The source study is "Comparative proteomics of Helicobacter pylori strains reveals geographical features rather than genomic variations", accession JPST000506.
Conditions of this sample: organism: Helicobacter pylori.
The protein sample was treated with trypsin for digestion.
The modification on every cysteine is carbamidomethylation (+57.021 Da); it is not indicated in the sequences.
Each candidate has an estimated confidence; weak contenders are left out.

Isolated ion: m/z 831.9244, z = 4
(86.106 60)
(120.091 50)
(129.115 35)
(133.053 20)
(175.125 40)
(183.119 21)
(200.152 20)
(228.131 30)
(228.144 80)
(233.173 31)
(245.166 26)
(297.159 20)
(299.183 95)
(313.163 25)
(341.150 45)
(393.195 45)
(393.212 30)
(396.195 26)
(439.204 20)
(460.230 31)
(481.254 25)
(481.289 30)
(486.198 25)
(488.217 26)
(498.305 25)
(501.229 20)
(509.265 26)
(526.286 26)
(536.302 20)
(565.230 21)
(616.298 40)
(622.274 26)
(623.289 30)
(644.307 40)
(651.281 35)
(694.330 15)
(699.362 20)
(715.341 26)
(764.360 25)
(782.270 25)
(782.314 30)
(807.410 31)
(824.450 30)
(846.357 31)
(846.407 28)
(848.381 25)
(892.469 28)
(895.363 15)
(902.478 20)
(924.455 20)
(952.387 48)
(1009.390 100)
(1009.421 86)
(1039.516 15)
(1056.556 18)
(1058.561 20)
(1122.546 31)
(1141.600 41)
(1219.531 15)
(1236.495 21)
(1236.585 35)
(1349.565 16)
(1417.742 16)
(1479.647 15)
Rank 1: INAIGGLNALKPDGAFYLFINIGGLCGGDSMR
Confidence in the match: 60%
Lower-ranked matches: something unlisted (40%)
Peak annotations: 228.131 = b2, 509.265 = b6-NH3, 526.286 = b6, 565.230 = y5, 782.270 = y7, 807.410 = b9-NH3, 824.450 = b9, 895.363 = y8, 952.387 = y9, 1009.421 = y10, 1479.647 = y14-NH3